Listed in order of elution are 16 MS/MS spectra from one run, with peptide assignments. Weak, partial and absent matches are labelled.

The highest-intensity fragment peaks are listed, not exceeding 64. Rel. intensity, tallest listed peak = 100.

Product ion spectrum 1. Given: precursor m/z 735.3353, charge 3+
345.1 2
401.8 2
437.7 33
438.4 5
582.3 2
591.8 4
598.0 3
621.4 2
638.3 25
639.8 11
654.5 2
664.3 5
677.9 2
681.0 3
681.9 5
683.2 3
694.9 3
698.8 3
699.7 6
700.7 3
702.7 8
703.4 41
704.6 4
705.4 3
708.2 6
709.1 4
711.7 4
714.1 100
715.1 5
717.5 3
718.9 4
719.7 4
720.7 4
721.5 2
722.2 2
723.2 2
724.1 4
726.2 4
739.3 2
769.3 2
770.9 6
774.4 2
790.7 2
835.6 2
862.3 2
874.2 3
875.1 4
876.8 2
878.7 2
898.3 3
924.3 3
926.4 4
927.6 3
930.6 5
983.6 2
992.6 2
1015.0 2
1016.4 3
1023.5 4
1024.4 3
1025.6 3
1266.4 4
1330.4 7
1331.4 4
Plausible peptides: {"(+229.16)-DGK(+229.16)N(+0.98)C(+57.02)EDM(+15.99)DEC(+57.02)SIR": 0.98}
Calculated monoisotopic mass: 2202.9597 Da
Interpreted peaks: 714.1 y11-H2O++, 437.7 b4++, 639.8 b7++, 1330.4 y10, 770.9 b9++, 664.3 y5, 930.6 y13++, 926.4 y7, 1331.4 y10 iso1, 345.1 b1

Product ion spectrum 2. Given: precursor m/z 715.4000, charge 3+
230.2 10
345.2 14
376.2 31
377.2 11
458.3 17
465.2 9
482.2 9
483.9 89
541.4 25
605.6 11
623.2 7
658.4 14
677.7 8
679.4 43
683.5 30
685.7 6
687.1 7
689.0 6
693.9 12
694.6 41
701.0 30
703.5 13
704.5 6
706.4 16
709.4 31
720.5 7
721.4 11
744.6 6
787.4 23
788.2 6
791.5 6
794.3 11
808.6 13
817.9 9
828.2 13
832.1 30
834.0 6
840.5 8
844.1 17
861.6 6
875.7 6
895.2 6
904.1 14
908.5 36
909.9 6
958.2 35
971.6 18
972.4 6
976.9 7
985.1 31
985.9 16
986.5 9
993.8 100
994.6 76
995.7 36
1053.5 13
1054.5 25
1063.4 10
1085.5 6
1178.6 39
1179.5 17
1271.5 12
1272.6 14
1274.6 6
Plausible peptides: unidentified

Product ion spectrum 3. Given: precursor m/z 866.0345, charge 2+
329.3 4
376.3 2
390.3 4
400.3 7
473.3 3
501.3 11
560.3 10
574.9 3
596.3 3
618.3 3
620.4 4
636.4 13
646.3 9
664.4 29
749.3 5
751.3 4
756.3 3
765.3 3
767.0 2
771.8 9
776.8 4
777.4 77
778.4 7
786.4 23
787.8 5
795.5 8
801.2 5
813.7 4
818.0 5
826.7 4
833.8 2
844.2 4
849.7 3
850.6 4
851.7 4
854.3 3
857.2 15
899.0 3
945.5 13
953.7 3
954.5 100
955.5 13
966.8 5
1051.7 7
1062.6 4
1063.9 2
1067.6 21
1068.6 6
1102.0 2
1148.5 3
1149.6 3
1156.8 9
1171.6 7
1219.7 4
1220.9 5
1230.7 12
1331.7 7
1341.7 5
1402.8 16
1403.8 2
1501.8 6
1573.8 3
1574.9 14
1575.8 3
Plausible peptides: none found

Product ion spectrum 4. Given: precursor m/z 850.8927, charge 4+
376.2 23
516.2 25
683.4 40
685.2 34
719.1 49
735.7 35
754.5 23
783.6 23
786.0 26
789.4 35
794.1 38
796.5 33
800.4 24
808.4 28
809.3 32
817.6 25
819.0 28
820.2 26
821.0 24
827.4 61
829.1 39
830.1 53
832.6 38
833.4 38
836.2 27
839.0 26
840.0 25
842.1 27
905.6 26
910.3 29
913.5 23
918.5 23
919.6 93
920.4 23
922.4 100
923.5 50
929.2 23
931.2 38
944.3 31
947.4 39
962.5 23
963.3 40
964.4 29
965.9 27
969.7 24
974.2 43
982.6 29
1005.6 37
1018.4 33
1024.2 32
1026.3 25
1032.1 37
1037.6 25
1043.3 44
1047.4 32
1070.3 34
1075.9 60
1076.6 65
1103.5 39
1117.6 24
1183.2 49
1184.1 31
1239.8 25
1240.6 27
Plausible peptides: {"(+229.16)-M(+15.99)TEEEVEMLVAGHEDSN(+0.98)GC(+57.02)INYEELVR at M+1": 0.55}
Interpreted peaks: 922.4 y7, 923.5 y7 iso1, 1183.2 b19++, 1103.5 b18++, 1032.1 y18++, 982.6 y17++, 808.4 y6, 516.2 y4, 1239.8 b20++, 918.5 y15++

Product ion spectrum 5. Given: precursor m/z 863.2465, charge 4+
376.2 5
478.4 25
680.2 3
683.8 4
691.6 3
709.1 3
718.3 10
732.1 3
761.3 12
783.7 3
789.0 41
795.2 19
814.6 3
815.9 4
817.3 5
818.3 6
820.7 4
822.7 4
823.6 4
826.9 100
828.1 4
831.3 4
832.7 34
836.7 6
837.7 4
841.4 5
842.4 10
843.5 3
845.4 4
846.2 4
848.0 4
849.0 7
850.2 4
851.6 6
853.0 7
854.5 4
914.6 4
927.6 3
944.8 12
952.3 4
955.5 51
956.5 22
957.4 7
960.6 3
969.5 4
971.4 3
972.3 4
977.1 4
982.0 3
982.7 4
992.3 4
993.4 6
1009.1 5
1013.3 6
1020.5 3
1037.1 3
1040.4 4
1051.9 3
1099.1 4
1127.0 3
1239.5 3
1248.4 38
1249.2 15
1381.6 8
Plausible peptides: {"(+229.16)-VPTAIHQLYLDSNK(+229.16)IETIPN(+0.98)GYFK(+229.16)": 0.20, "(+229.16)-VEFLPVHWHSSLGGDATGVDRNIK(+229.16)K(+229.16)": 0.05}
More than one peptide fits the precursor and some of the fragments.
Interpreted peaks for the leading candidate: 955.5 y6, 789.0 b17-H2O+++, 1248.4 b18++, 832.7 b18+++ or b13-H2O++, 478.4 y6++, 956.5 y6 iso1, 795.2 b17+++, 761.3 b16+++, 718.3 b15+++, 376.2 y1

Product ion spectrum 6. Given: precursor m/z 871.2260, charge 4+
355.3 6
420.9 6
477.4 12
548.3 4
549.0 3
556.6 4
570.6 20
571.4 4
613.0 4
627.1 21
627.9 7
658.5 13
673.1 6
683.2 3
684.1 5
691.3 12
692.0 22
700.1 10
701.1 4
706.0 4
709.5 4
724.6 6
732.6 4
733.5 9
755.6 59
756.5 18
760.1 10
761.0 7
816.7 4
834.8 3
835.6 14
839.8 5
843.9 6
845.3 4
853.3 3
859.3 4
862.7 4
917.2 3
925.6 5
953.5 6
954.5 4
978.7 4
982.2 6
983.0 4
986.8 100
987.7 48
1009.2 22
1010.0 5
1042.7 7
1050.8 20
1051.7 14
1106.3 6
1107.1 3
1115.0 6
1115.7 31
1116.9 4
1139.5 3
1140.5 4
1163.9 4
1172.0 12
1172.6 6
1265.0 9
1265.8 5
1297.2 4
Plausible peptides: {"(+229.16)-NIDHMLWLEQPENIATC(+57.02)IALRPYPK(+229.16) at M+1": 0.65, "(+229.16)-NIDHMLWLEQPEN(+0.98)IATC(+57.02)IALRPYPK(+229.16)": 0.15, "(+229.16)-NIDHMLWLEQ(+0.98)PENIATC(+57.02)IALRPYPK(+229.16)": 0.05}
Interpreted peaks for the leading candidate: 986.8 y15++, 755.6 b10++, 627.1 b8++, 570.6 b7++, 1050.8 y16++, 1172.0 y18++, 691.3 b4-H2O or b9++, 477.4 b6++, 760.1 y11++, 733.5 y4, 1265.0 y19++, 982.2 b14++, 953.5 b6, 954.5 b6 iso1, 816.7 y12++, 709.5 b4

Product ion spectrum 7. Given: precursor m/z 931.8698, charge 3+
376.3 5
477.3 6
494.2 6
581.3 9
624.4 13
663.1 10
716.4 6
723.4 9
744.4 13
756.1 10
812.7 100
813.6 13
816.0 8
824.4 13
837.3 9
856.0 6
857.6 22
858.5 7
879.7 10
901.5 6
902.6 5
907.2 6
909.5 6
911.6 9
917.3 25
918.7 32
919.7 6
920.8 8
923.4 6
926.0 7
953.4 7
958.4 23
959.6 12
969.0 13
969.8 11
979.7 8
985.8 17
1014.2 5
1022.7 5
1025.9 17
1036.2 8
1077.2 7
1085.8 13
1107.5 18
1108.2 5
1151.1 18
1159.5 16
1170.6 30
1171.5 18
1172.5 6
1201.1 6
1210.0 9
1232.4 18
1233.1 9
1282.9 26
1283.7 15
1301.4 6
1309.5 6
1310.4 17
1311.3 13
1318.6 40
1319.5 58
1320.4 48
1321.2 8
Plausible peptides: unknown

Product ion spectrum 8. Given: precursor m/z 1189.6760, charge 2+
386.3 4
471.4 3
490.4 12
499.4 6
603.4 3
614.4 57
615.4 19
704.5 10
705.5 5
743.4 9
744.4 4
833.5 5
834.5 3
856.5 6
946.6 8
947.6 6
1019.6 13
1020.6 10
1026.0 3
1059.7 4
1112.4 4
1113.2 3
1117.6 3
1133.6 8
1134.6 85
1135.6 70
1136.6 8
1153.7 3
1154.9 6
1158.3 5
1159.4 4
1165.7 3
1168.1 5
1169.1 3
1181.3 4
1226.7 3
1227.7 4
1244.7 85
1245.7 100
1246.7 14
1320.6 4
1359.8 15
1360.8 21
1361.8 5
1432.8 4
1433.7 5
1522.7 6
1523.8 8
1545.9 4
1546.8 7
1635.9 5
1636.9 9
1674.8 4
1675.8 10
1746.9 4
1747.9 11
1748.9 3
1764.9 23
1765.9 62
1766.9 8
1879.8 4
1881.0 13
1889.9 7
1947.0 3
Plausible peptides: {"(+229.16)-VGLN(+0.98)ELYN(+0.98)GQILETIGGK(+229.16)": 0.99}
Calculated monoisotopic mass: 2377.3146 Da
Interpreted peaks: 1134.6 b8, 1244.7 y10, 1135.6 b8 iso1, 614.4 b4, 1764.9 y14, 615.4 b4 iso1, 1359.8 y11, 1019.6 b7, 490.4 y3, 1747.9 y14-NH3 or a14, 704.5 y5, 1020.6 b7 iso1, 743.4 b5, 946.6 y7, 856.5 b6, 499.4 b3, 1522.7 y12, 947.6 y7 iso1, 833.5 y6, 705.5 y5 iso1, 1635.9 y13, 1746.9 y14-H2O, 1674.8 b13, 386.3 b2, 1545.9 b12, 1059.7 y8, 1432.8 b11, 744.4 b5 iso1, 1227.7 y10-NH3, 603.4 y4, 1226.7 y10-H2O, 471.4 a3, 834.5 y6 iso1, 1117.6 b8-NH3

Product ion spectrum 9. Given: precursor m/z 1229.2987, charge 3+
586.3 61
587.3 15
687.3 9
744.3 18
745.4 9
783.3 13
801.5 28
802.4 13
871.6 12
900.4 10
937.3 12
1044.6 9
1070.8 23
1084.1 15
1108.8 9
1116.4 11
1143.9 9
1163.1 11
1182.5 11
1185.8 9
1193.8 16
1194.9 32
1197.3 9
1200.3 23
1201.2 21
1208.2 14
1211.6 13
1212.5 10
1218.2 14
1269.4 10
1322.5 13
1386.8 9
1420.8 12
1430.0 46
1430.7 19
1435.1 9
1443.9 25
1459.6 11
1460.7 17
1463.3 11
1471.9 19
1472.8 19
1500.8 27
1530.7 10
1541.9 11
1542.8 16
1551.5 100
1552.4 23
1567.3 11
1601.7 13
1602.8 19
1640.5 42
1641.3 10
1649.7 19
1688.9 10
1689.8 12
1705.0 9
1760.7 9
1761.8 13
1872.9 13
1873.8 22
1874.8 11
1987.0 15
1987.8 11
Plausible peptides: {"(+229.16)-WQGAQSTQDEVAASAILTAQLDEELGGTPVQSR": 0.90}
Calculated monoisotopic mass: 3684.8434 Da
Interpreted peaks: 586.3 y5, 801.5 y8, 1443.9 y28++, 1200.3 b21++, 1471.9 b26++, 744.3 y7, 587.3 y5 iso1, 802.4 y8 iso1, 783.3 b5-NH3 or y8-H2O, 1322.5 b23++, 1601.7 b13, 1872.9 b16, 937.3 b16++, 1689.8 b14 iso1, 1116.4 b8, 1541.9 b28-H2O++, 1459.6 b11, 1530.7 b12, 1688.9 b14, 687.3 y6, 1143.9 b20++, 745.4 y7 iso1, 1386.8 b24++

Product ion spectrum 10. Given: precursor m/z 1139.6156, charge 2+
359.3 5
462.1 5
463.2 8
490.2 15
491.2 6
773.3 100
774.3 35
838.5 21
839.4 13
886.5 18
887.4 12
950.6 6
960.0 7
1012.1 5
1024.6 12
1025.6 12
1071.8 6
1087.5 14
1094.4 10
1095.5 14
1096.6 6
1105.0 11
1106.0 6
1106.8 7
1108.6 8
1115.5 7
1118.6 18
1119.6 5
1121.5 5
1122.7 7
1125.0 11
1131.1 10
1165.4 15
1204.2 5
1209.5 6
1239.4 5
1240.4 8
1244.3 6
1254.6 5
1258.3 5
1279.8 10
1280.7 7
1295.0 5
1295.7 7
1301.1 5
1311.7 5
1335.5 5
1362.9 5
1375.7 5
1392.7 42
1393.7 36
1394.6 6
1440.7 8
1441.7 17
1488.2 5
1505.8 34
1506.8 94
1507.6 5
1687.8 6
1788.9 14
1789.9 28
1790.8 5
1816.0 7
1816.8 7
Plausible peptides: {"(+229.16)-EMPADLPSLAADFVESK(+229.16)": 0.99}
Calculated monoisotopic mass: 2277.1968 Da
Interpreted peaks: 773.3 b5, 1392.7 y11, 1393.7 y11 iso1, 774.3 b5 iso1, 1505.8 y12, 838.5 y5, 886.5 b6, 490.2 b2, 1095.5 y8, 1788.9 y15, 839.4 y5 iso1, 1024.6 y7, 887.4 b6 iso1, 1440.7 b12, 463.2 y2, 1295.7 y10, 1816.8 b15 iso1, 1816.0 b15, 1096.6 y8 iso1, 491.2 b2 iso1, 462.1 a2, 1254.6 b10, 1375.7 y11-NH3

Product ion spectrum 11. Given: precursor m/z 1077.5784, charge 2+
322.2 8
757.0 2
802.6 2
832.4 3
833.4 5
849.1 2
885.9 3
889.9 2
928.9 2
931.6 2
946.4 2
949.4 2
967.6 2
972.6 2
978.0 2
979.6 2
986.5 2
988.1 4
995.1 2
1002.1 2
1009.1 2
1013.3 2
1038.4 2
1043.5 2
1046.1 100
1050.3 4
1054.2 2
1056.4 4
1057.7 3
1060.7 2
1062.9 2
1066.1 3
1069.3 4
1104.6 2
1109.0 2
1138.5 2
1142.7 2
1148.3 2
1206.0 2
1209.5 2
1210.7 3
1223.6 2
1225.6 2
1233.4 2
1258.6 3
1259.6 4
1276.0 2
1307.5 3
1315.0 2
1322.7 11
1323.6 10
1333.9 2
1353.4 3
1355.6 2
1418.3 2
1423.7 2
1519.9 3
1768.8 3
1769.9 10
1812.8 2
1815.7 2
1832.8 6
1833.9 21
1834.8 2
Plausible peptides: {"(+229.16)-LAMQEFM(+15.99)ILPVGAAN(+0.98)FR": 0.45}
Interpreted peaks: 1322.7 b9, 1323.6 b9 iso1, 322.2 y2, 1832.8 b15, 832.4 y8, 1209.5 b8, 931.6 b6-H2O

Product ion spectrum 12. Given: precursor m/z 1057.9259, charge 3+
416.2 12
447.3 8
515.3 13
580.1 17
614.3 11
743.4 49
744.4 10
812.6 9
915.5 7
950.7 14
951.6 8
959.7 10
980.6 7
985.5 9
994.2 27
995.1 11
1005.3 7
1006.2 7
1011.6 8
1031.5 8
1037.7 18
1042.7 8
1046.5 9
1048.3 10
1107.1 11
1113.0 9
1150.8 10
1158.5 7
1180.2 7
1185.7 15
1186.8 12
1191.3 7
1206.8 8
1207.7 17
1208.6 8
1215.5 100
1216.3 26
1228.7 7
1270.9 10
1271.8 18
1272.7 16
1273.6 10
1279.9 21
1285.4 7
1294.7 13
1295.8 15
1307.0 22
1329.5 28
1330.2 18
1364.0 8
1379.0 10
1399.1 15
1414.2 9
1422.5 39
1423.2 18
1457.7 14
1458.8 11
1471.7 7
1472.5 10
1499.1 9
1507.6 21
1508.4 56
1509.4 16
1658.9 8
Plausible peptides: {"(+229.16)-VSVVEPGNFIAATSLYSPESIQAIAK(+229.16) with a sodium ion in place of a proton (+21.982 Da); the site is not settled": 0.90}
Interpreted peaks: 1215.5 y21++, 743.4 b5, 1422.5 y25++, 1329.5 y23++, 1307.0 b23++, 1279.9 y22++, 1271.8 b10, 1207.7 y9, 1272.7 b10 iso1, 1399.1 b25++, 1457.7 y11, 1294.7 y10, 515.3 b3, 416.2 b2, 1458.8 y11 iso1, 1107.1 b19++, 1379.0 y24++, 744.4 b5 iso1, 1150.8 b20++, 959.7 y7, 1011.6 b8, 447.3 y2, 1031.5 b18++, 1208.6 y9 iso1, 915.5 y15++

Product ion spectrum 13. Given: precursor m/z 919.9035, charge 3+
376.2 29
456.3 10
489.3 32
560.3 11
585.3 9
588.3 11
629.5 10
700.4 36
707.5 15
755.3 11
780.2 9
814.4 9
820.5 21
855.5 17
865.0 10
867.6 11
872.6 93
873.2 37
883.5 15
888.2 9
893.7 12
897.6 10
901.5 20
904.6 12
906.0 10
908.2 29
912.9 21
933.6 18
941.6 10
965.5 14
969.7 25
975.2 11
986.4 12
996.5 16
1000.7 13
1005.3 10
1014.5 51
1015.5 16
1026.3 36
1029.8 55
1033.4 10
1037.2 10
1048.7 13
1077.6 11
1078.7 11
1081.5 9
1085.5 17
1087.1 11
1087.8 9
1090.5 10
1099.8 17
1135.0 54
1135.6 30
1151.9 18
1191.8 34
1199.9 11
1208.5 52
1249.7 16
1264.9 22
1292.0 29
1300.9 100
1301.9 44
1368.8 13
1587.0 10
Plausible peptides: no reliable match

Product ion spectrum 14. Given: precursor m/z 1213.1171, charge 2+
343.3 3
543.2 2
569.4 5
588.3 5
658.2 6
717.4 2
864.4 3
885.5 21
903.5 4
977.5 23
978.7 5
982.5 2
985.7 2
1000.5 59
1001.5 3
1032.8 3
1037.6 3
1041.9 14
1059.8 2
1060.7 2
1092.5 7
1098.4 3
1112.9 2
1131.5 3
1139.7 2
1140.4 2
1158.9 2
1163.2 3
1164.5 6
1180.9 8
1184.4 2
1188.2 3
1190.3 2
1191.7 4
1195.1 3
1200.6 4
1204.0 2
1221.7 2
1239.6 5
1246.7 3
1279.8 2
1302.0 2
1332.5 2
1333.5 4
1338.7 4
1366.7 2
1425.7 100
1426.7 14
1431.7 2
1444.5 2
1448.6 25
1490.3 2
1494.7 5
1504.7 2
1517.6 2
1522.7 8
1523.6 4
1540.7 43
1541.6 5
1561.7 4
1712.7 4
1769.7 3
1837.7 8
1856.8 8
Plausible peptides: {"(+229.16)-IPESGGDN(+0.98)SVFDIFELTGAAR": 0.99}
Calculated monoisotopic mass: 2424.2012 Da
Interpreted peaks: 1425.7 y13, 1000.5 b8, 1540.7 y14, 1448.6 b12, 977.5 y9, 885.5 b7, 1041.9 y20++, 1426.7 y13 iso1, 1522.7 y14-H2O, 1856.8 y18, 1837.7 b15, 1092.5 y10, 1541.6 y14 iso1, 588.3 y6, 569.4 b3, 978.7 y9 iso1, 1239.6 y11, 1338.7 y12, 1561.7 b13, 1333.5 b11, 1712.7 y16, 1769.7 y17, 343.3 b1, 1001.5 b8 iso1, 864.4 y8, 982.5 b8-H2O, 1431.7 b12-NH3, 1221.7 y11-H2O, 717.4 y7

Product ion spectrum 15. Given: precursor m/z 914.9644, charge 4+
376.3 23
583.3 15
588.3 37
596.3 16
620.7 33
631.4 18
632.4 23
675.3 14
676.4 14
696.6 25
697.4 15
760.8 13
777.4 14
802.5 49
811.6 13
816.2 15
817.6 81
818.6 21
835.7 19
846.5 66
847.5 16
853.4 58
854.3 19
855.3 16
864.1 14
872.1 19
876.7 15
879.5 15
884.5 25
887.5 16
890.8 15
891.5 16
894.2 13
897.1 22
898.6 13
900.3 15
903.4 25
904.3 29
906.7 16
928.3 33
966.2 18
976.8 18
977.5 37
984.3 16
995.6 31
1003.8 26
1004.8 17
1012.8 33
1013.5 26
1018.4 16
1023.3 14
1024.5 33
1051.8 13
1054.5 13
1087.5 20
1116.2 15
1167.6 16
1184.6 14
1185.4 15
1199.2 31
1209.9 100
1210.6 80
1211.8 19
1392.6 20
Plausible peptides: {"(+229.16)-NPVNYFAEVEQIAFDPSNMPPGIEASPDK(+229.16) with a sodium ion in place of a proton (+21.982 Da) (unlocalised)": 0.40}
Interpreted peaks: 817.6 b5 or b12++, 588.3 y3, 1012.8 y17++, 903.4 y15++, 376.3 y1, 1392.6 y11 or b10, 631.4 y10++, 984.3 b15++, 879.5 y6-H2O, 675.3 y4

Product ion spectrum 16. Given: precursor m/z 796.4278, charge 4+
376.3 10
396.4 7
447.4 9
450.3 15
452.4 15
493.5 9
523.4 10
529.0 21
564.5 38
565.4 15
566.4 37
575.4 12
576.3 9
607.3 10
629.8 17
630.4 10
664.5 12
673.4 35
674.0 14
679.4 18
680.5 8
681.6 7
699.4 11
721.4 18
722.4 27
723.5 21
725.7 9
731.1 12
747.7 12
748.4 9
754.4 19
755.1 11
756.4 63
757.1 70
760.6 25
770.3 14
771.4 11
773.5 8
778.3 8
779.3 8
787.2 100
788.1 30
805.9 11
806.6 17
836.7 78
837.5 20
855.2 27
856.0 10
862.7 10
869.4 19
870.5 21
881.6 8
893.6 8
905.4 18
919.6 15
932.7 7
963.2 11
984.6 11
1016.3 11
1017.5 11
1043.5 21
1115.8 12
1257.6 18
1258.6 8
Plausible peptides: {"(+229.16)-EAIETIVAAMSNLVPPVELANPEN(+0.98)QFR": 0.80}
Interpreted peaks: 787.2 b13++, 836.7 b14++, 756.4 y13++, 564.5 b9++, 673.4 b11++, 905.4 y7, 450.3 y3, 919.6 y16++, 805.9 y14++, 963.2 y17++, 862.7 y15++, 773.5 b5, 396.4 y6++

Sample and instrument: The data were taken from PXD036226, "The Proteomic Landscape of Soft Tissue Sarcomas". The biological material was derived from Homo sapiens. The sample: material: formalin-fixed paraffin-embedded tumour tissue; clinical group: soft tissue sarcoma; mixed: 10 sarcoma patient samples plus pooled reference; fraction: high-pH fraction 04. Digest: trypsin. The spectra come from Orbitrap Fusion Lumos, and fragmentation was by CID. Low-resolution MS/MS; allow 0.5 m/z on fragment masses.